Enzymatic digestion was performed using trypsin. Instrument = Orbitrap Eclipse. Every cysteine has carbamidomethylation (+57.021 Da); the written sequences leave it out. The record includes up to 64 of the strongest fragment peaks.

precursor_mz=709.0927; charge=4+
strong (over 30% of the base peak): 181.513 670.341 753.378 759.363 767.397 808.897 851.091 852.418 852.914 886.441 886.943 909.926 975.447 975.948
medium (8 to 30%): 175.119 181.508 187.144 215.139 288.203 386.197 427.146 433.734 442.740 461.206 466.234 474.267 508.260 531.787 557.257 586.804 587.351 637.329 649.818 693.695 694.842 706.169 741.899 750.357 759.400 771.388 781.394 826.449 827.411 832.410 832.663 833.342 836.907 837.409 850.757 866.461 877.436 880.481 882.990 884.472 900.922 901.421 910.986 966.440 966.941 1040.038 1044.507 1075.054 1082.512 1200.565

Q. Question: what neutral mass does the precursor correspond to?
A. 2832.342 Da, found by subtracting 1.00728 from the m/z and multiplying the difference by 4.

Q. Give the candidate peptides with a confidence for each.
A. QGEELITLMDSVEDTKGNNGDLGELR
Confidence: secure

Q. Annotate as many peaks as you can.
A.
175.119 → y1
187.144 → internal IT-CO
215.139 → internal IT
288.203 → y2
427.146 → b4-NH3
461.206 → internal TLMD
474.267 → y4
557.257 → b5
586.804 → y11^2+
587.351 → y5
637.329 → y12^2+
670.341 → b6
694.842 → y13^2+
750.357 → y14-H2O^2+
753.378 → b7-H2O
759.363 → y14^2+
759.400 → y7
771.388 → b7
808.897 → y15^2+
852.418 → y16^2+
852.914 → y16^2+ 13C
866.461 → b8-H2O
884.472 → b8
900.922 → y17-H2O^2+
901.421 → y17-NH3^2+
909.926 → y17^2+
966.440 → y18-H2O^2+
966.941 → y18-NH3^2+
975.447 → y18^2+
975.948 → y18^2+ 13C
1044.507 → y10
1082.512 → y20^2+